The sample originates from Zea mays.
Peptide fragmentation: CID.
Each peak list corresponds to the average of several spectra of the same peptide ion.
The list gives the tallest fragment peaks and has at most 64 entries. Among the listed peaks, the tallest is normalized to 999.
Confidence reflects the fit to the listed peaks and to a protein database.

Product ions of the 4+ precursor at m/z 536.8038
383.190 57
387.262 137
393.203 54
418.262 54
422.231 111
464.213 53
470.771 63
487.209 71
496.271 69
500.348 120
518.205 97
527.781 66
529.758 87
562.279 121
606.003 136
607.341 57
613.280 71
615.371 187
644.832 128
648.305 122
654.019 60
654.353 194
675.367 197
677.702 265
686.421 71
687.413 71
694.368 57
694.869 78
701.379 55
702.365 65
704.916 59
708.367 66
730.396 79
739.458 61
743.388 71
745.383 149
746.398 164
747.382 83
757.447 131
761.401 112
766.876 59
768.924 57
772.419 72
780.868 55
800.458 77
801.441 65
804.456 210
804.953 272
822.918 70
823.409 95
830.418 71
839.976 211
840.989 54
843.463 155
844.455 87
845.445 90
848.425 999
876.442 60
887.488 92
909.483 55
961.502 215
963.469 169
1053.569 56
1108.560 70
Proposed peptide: LAGSHAAGAVARPEVAADLLVR - 99%
PTMs: none | Elemental formula: C93H158N30O28 | Calculated monoisotopic mass: 2143.1862 Da | Intensity explained: 32% | Order not fixed by the main ion series: G3-S4, G8-A9, V10-E14, L20-R22
Labelled peaks:
387.26  y3
500.35  y4
606.00  y18^3+
615.37  y5
644.83  b14^2+
654.02  y20^3+
677.70  y21^3+
686.42  y6
694.37  b15^2+
694.87  b15^2+ 13C
704.92  y13^2+
757.45  y7
768.92  y15^2+
804.46  y16^2+
804.95  y16^2+ 13C
822.92  b18^2+
823.41  b18^2+ 13C
839.98  y17^2+